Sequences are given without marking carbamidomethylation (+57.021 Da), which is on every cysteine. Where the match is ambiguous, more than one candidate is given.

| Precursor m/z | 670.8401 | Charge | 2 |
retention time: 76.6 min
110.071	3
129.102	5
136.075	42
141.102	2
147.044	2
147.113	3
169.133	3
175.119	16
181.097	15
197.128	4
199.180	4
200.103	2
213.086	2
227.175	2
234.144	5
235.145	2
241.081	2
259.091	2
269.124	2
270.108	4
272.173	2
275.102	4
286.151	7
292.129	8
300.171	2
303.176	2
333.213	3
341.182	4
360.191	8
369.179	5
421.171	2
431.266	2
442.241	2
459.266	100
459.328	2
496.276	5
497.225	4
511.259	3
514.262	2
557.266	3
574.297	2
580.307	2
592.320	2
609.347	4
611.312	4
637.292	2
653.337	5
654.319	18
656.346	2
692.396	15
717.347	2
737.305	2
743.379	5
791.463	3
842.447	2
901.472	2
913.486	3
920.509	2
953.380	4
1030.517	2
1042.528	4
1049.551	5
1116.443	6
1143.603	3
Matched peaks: y1 +K (147.11), y2 +S (234.14), y3 +V (333.21), y4 +Y (496.28), y6 +PV (692.40), y7 +V (791.46), y8 +E (920.51), y9 +E (1049.55), b2 +YQ (292.13), b3 +E (421.17), y1-H2O (129.10), y10-H2O²⁺ (580.31), b2-NH3 (275.10), int(PVY) (360.19), Imm-Y (136.08)
Hits:
1) YQEEVPVYVSK (0.99)
PTMs: none | Molecular formula: C62H93N13O20 | Theoretical neutral mass: 1339.6660 Da | Mass error: -0.2 ppm | Explained intensity: 28% | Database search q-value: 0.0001 | Order not shown by the fragments: Y1-Q2, P6-V7

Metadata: Species of origin: Mus musculus. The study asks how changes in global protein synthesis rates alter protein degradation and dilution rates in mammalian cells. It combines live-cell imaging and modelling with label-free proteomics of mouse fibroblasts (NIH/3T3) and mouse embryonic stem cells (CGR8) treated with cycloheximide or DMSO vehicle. Enzyme: trypsin. Measured on Orbitrap Exploris 480 (HCD).